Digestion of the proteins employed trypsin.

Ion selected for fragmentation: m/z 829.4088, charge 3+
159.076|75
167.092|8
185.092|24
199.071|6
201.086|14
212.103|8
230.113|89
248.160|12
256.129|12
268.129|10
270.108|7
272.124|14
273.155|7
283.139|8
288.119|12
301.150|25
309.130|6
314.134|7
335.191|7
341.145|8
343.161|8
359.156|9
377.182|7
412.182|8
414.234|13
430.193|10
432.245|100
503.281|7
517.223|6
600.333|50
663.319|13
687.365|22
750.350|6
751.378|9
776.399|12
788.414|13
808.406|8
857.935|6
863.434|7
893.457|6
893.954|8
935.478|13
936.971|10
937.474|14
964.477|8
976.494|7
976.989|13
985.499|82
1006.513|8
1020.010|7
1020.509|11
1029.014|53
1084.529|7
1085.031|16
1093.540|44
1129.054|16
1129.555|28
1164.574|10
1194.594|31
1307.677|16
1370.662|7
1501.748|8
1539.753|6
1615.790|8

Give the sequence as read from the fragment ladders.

Converting the precursor at m/z 829.4088 (3+) to neutral mass gives 2485.205 Da.

Stepping through the y ions from the C-terminus, beginning from water plus a proton (19.018):
y2 248.160: +229.142 = a gap (could be K + T, in either order)
y3 335.191: +87.031 = S
y4 432.245: +97.054 = P
y5 503.281: +71.036 = A
y6 600.333: +97.052 = P
y7 687.365: +87.032 = S
y8 788.414: +101.049 = T
y9 935.478: +147.064 = F
y10 1006.513: +71.035 = A
y11 1093.540: +87.027 = S
y12 1194.594: +101.054 = T
y13 1307.677: +113.083 = L/I
y14 1501.748: +194.071 = H(+57.02)
y15 1615.790: +114.042 = N
Going from the last y ion to the whole peptide (MH+): 870.42 = a gap that this step does not resolve

b-ion ladder, read starting at the N-terminus, from a single proton (1.007):
b2 159.076: +158.069 = a gap (could be A + S, or G + T, in either order)
b3 230.113: +71.037 = A
b4 301.150: +71.037 = A
b5 430.193: +129.043 = E
b6 517.223: +87.030 = S

Joining the ladders at b 517.223 and y 1615.790: 354.21 = a gap that this step does not resolve

Reading, N- to C-terminus: {158.069}AAES{354.21}NH[Carbamidomethyl]LTSAFTSPAPS{229.142} (unresolved stretches are given as masses). Each L may be isoleucine.

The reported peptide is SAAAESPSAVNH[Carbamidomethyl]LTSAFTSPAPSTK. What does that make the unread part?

SA weighs 158.069, for the gap of 158.069.
PSAV weighs 354.190, for the gap of 354.21.
TK weighs 229.143, for the gap of 229.142.
The peptide's calculated mass is 2485.208 Da.

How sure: 90%
Annotation: y(4) at 432.245; b(3) at 230.113; y(19)^2 at 985.499; b(2) at 159.076; y(20)^2 at 1029.014; y(6) at 600.333; y(11) at 1093.540; y(12) at 1194.594; y(22)^2 isotope at 1129.555; b(4) at 301.150; internal-SP at 185.092; y(7) at 687.365; y(21)-17^2 at 1085.031; y(22)^2 at 1129.054; y(13) at 1307.677; internal-AE at 201.086; internal-AAE at 272.124; y(18)^2 isotope at 937.474; y(9) at 935.478; internal-PSAVNH[Carbamidomethyl] at 663.319; y(19)-17^2 at 976.989; y(8) at 788.414; y(4)-18 at 414.234; internal-AES at 288.119; internal-PSA at 256.129; y(2) at 248.160; y(20)-17^2 at 1020.509; b(5) at 430.193; y(23)^2 at 1164.574; y(18)^2 at 936.971; internal-AAES at 359.156; y(14)^2 at 751.378; y(14) at 1501.748; y(15)^2 at 808.406; internal-AAAE at 343.161; y(15) at 1615.790; y(17)^2 isotope at 893.954; b(3)-18 at 212.103; b(4)-18 at 283.139; b(5)-18 at 412.182; y(10) at 1006.513; a(4) at 273.155; y(21)-18^2 at 1084.529; y(3) at 335.191; y(19)-18^2 at 976.494; y(5) at 503.281; internal-AES-18 at 270.108; internal-ESP at 314.134; y(20)-18^2 at 1020.010; y(16)^2 at 857.935; y(17)^2 at 893.457; internal-NH[Carbamidomethyl] at 309.130; b(6) at 517.223